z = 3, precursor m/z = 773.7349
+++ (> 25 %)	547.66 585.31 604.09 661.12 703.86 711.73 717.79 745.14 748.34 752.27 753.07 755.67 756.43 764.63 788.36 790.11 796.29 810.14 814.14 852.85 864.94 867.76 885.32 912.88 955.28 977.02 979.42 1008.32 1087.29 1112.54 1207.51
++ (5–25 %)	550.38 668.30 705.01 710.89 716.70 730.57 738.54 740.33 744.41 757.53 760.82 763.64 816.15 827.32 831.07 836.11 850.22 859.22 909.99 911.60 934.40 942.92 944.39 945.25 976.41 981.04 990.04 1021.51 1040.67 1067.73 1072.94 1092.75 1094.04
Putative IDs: {"TGAIDRSVM[+15.9949]FINLANDPAIER": "very strong"}
PTMs: oxidation on M9 | Precursor error: +6.0 ppm | Source protein: V-type ATP synthase beta chain (atpB, A0A2T5IRH0) | Location: 201-221 | Organism: Trichococcus patagoniensis | Neutral mass: 2318.183 Da | Order not fixed by the main ion series: T1-F10, N15-D16, P17-I19
Peaks accounted for: b10²⁺ = 547.66 | y5 = 585.31 | b12²⁺ = 661.12 | b13²⁺ = 717.79 | y7-H2O = 796.29 | y14²⁺ or b15²⁺ = 810.14 | y7 = 814.14 | b16²⁺ = 867.76 | y8 = 885.32 | b19²⁺ = 1008.32 | b20²⁺ = 1072.94 | y10 = 1112.54 | b11 = 1207.51

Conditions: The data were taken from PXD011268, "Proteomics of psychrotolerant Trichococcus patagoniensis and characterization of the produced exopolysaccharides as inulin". Material from Trichococcus patagoniensis was analysed. Sample conditions: strain: DSM 18806T; material: cells; treatment: growth at 0 °C; extract: French press lysate, in-gel tryptic digest; fraction: gel slice b. Protease for the digest: trypsin. Mass spectrometer LTQ Orbitrap, fragmentation CID. MS2 resolution: low (0.5 m/z tolerance).